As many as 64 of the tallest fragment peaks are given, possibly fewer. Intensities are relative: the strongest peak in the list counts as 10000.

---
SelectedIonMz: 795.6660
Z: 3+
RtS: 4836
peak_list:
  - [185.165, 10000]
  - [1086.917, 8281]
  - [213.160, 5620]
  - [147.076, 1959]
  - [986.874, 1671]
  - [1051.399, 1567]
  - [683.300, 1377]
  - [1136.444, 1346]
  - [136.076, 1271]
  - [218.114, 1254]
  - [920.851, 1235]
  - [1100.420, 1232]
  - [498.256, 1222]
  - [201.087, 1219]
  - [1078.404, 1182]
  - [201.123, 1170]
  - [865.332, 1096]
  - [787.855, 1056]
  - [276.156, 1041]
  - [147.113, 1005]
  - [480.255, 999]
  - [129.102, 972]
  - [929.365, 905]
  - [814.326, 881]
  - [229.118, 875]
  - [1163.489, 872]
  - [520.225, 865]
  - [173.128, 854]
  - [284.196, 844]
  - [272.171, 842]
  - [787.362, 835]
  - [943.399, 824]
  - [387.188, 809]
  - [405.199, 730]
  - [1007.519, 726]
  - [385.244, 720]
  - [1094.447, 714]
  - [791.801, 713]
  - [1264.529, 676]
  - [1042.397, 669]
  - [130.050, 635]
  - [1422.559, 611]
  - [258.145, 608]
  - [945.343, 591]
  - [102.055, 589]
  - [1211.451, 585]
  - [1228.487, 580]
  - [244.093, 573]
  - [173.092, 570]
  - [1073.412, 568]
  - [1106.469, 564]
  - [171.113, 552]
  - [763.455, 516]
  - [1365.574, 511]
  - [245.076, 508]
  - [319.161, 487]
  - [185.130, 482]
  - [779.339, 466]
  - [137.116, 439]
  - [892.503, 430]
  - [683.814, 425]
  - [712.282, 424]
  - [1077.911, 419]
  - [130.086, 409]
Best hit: IVAEDQFC[Carbamidomethyl]GHQGNDMYDEEK
Chance of being right: 99%
Other candidates: none
Mods: carbamidomethylation on C8
Elemental formula: C99H145N27O38S2
Theoretical neutral mass: 2383.9685 Da
Fragment annotation: 102.055 [Imm-E] | 129.102 [y1-H2O+] | 130.086 [y1-NH3+] | 136.076 [Imm-Y] | 147.113 [y1+] | 171.113 [int(VA)] | 173.092 [int(AE-CO)] | 185.165 [a2+] | 201.087 [int(AE)] | 213.160 [b2+] | 244.093 [int(DQ)] | 245.076 [int(ED)] | 258.145 [y2-H2O+] | 276.156 [y2+] | 284.196 [b3+] | 387.188 [y3-H2O+] | 405.199 [y3+] | 520.225 [y4+] | 791.801 [y13++] | 814.326 [y6+] | 865.332 [y14++] | 920.851 [y15-NH3++] | 929.365 [y7+] | 986.874 [y16++] | 1042.397 [y17-H2O++] | 1051.399 [y17++] | 1077.911 [y18-H2O++] | 1078.404 [y18-NH3++] | 1086.917 [y18++] | 1100.420 [y9+] | 1136.444 [y19++] | 1211.451 [y10-NH3+] | 1228.487 [y10+] | 1422.559 [y12+]

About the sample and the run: The sample derives from Homo sapiens. Sample details: material: prostate tissue, FFPE radical prostatectomy; extract: whole cell protein extract, FASP digest; method: super-SILAC spike-in, SAX fractionation, Q Exactive. MS/MS fragmentation: HCD.